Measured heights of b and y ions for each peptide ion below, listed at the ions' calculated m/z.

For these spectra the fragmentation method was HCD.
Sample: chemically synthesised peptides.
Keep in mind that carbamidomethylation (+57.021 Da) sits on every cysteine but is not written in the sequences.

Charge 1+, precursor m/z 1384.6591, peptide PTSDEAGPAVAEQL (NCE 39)
> 199.108 (404) "b2"
> 260.160 (98) "y2"
> 286.140 (176) "b3"
> 401.167 (999) "b4"
> 460.240 (44) "y4"
> 530.209 (419) "b5"
> 601.246 (192) "b6"
> 658.268 (153) "b7"
> 755.321 (87) "b8"
> 826.358 (138) "b9"
> 925.426 (41) "b10"

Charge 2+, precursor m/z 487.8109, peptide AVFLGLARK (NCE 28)
> 147.113 (61) "y1"
> 171.113 (270) "b2"
> 244.171 (4) "y4 2+"
> 272.682 (17) "y5 2+"
> 303.214 (18) "y2"
> 318.181 (419) "b3"
> 329.224 (78) "y6 2+"
> 374.251 (67) "y3"
> 402.758 (758) "y7 2+"
> 414.758 (6) "b8 2+"
> 431.265 (38) "b4"
> 452.292 (99) "y8 2+"
> 544.357 (999) "y5"
> 601.371 (10) "b6"
> 657.441 (516) "y6"
> 804.509 (631) "y7"
> 828.509 (27) "b8"
> 903.577 (6) "y8"

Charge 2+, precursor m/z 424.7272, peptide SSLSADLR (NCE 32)
> 175.071 (161) "b2"
> 175.119 (156) "y1"
> 281.153 (3) "y5 2+"
> 288.155 (15) "b3"
> 288.203 (391) "y2"
> 337.695 (7) "y6 2+"
> 375.187 (9) "b4"
> 403.230 (86) "y3"
> 474.267 (238) "y4"
> 561.299 (999) "y5"
> 674.383 (316) "y6"
> 761.415 (31) "y7"

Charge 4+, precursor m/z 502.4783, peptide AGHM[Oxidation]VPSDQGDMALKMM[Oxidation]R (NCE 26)
> 129.066 (23) "b2"
> 175.119 (82) "y1"
> 256.618 (24) "b5 2+"
> 266.125 (84) "b3"
> 291.149 (172) "y4 2+"
> 305.144 (182) "b6 2+"
> 322.154 (98) "y2"
> 348.660 (152) "b7 2+"
> 383.209 (86) "y6 2+"
> 399.524 (27) "y10 3+"
> 406.174 (229) "b8 2+"
> 413.160 (227) "b4"
> 448.729 (242) "y7 2+"
> 453.195 (94) "y3"
> 499.228 (407) "y13 3+"
> 506.243 (107) "y8 2+"
> 512.229 (980) "b5"
> 534.754 (999) "y9 2+"
> 581.290 (151) "y4"
> 598.783 (428) "y10 2+"
> 656.296 (563) "y11 2+"
> 694.374 (101) "y5"
> 696.313 (36) "b7"
> 699.812 (414) "y12 2+"
> 748.339 (216) "y13 2+"
> 765.411 (75) "y6"
> 811.340 (111) "b8"
> 896.451 (36) "y7"

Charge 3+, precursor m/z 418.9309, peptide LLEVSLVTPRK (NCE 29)
> 147.113 (77) "y1"
> 200.637 (20) "y3 2+"
> 227.175 (383) "b2"
> 251.161 (58) "y4 2+"
> 300.695 (29) "y5 2+"
> 356.218 (70) "b3"
> 357.237 (79) "y6 2+"
> 400.267 (454) "y3"
> 400.753 (485) "y7 2+"
> 450.287 (395) "y8 2+"
> 501.314 (955) "y4"
> 514.809 (999) "y9 2+"
> 542.318 (98) "b5"
> 571.351 (668) "y10 2+"
> 600.383 (789) "y5"
> 655.403 (33) "b6"
> 713.467 (248) "y6"
> 800.499 (798) "y7"
> 899.567 (175) "y8"

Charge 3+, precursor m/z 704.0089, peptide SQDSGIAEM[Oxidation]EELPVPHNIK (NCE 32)
> 147.113 (80) "y1"
> 216.098 (299) "b2"
> 260.197 (31) "y2"
> 304.679 (74) "y5 2+"
> 331.125 (110) "b3"
> 374.240 (102) "y3"
> 402.740 (50) "y7 2+"
> 418.157 (21) "b4"
> 459.282 (17) "y8 2+"
> 475.178 (40) "b5"
> 511.299 (60) "y4"
> 588.262 (60) "b6"
> 608.352 (999) "y5"
> 661.842 (15) "y11 2+"
> 707.420 (40) "y6"
> 761.882 (41) "y13 2+"
> 788.342 (28) "b8"
> 804.473 (647) "y7"
> 818.424 (14) "y14 2+"
> 846.935 (16) "y15 2+"
> 890.451 (27) "y16 2+"
> 917.557 (127) "y8"
> 935.378 (13) "b9"
> 947.964 (69) "y17 2+"
> 1046.599 (46) "y9"
> 1064.420 (31) "b10"
> 1193.463 (33) "b11"
> 1306.547 (11) "b12"
> 1322.677 (32) "y11"
> 1451.720 (18) "y12"
> 1522.757 (31) "y13"

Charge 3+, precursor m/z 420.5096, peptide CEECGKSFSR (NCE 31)
> 175.119 (120) "y1"
> 205.113 (13) "y3 2+"
> 248.629 (20) "y4 2+"
> 262.151 (197) "y2"
> 290.081 (159) "b2"
> 312.677 (55) "y5 2+"
> 341.188 (159) "y6 2+"
> 409.219 (271) "y3"
> 419.123 (84) "b3"
> 421.203 (592) "y7 2+"
> 485.724 (395) "y8 2+"
> 496.251 (999) "y4"
> 550.245 (330) "y9 2+"
> 579.154 (4) "b4"
> 624.346 (73) "y5"
> 636.175 (7) "b5"
> 681.368 (283) "y6"
> 841.398 (75) "y7"